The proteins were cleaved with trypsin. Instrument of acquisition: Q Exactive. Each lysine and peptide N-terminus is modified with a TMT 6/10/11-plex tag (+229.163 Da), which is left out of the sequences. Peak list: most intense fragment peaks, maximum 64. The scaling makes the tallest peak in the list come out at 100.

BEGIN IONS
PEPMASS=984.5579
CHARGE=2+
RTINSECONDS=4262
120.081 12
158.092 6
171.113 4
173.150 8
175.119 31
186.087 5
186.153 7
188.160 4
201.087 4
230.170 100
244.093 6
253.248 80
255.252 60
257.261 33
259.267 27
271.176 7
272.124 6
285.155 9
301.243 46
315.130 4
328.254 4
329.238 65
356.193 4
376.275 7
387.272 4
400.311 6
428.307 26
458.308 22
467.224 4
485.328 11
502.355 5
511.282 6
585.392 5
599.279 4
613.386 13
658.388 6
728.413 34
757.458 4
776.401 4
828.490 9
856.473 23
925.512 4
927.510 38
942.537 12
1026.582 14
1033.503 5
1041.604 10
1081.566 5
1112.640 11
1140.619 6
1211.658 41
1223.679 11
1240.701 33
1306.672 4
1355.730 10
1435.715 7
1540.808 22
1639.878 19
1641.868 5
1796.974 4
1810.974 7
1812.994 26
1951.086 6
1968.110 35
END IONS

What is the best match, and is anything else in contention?
VVGQDQAVNAVAEAVLR
ID confidence: 99%
Also possible: -

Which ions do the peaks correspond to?
158.092	y1-17
171.113	int(AV)
175.119	y1
186.087	int(GQ)
201.087	int(AE)
230.170	whole tag
244.093	int(QD)
271.176	y2-17
272.124	int(AEA)
285.155	int(VGQ)
301.243	a1
315.130	int(DQA)
329.238	b1
356.193	int(AVNA)
387.272	y3
400.311	a2
428.307	b2
458.308	y4
485.328	b3
585.392	a4
613.386	b4
658.388	y6
728.413	b5
757.458	y7
828.490	y8
856.473	b6
925.512	y9-17
927.510	b7
942.537	y9
1026.582	b8
1041.604	y10
1112.640	y11
1140.619	b9
1211.658	b10
1223.679	y12-17
1240.701	y12
1355.730	y13
1540.808	y15
1639.878	y16
1968.110	precursor

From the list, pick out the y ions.
y1, y3, y4, y6, y7, y8, y9, y10, y11, y12, y13, y15 and y16.

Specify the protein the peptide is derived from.
Chaperone protein ClpB1 (KIW84_041583, A0A9D4XD03, Pisum sativum), residues 574 to 590; it is shared, with other genes numbering 1.

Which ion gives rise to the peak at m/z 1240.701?
Ion: y12. m/z: 1240.701. Corresponds to the last 12 residues (QAVNAVAEAVLR), charge 1+.

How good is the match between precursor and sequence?
Error in ppm: +0.5 (calculated m/z 984.5574).